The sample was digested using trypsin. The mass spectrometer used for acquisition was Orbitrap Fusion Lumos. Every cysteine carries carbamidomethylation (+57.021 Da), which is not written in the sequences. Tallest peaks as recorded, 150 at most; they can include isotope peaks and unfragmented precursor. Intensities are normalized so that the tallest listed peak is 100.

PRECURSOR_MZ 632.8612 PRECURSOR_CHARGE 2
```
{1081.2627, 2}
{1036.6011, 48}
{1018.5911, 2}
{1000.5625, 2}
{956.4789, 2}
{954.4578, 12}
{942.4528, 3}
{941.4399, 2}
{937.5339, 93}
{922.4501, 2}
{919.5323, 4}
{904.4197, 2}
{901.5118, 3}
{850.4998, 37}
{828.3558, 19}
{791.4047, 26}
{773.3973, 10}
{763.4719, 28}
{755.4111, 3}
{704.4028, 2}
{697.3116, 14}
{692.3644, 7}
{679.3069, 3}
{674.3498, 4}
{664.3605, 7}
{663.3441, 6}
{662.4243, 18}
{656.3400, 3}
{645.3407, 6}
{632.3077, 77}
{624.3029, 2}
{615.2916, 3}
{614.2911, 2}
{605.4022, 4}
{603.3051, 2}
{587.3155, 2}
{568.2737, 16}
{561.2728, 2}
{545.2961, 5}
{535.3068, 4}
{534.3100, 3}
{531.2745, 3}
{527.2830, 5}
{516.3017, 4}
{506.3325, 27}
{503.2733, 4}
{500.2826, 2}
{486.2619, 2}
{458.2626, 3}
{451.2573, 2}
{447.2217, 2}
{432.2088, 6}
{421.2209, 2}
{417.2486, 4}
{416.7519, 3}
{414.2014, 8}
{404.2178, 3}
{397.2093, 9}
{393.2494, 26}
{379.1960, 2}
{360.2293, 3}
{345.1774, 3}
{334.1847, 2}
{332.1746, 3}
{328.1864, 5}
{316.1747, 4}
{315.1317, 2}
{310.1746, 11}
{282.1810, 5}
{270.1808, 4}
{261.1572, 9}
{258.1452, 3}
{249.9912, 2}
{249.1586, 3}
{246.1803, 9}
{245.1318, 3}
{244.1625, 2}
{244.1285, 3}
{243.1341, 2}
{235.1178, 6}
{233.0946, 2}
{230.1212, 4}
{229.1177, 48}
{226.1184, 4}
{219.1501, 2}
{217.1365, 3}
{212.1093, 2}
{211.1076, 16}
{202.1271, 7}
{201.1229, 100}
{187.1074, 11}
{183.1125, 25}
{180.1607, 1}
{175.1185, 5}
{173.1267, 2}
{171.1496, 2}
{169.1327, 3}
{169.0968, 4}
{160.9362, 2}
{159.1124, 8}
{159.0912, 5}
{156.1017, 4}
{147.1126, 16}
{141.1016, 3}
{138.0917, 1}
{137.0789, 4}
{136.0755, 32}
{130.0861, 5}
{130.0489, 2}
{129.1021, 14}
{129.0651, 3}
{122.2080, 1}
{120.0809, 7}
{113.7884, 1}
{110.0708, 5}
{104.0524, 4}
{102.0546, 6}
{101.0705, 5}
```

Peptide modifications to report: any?
No modifications to list.

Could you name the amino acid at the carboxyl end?
Residue: lysine (K).

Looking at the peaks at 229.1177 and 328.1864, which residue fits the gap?
Delta = 99.0687; match: valine (V) (residue mass 99.0684).

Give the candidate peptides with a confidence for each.
EVVSSTGVLFVK
Conf.: almost certain

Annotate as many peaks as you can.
[(201.12, "a2"), (937.53, "y9"), (229.12, "b2"), (1036.60, "y10"), (850.50, "y8"), (763.47, "y7"), (506.33, "y4"), (393.25, "y3"), (662.42, "y6"), (211.11, "b2-H2O"), (147.11, "y1"), (129.10, "y1-H2O"), (187.11, "int VS"), (310.17, "b3-H2O"), (246.18, "y2"), (261.16, "int LF"), (397.21, "b4-H2O"), (159.11, "int VS-CO"), (120.08, "immonium F"), (202.13, "a2 isotope"), (102.05, "a1"), (130.09, "y1-NH3"), (328.19, "b3"), (605.40, "y5"), (230.12, "b2 isotope"), (417.25, "int GVLF"), (270.18, "int GVL"), (169.10, "int VS-H2O"), (360.23, "int VLF"), (258.15, "int TGV"), (345.18, "int STGV"), (416.75, "y8-H2O++"), (1018.59, "y10-H2O"), (212.11, "b2-H2O isotope")]

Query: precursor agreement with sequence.
From the calculated m/z, 632.8610, an error of +0.3 ppm follows.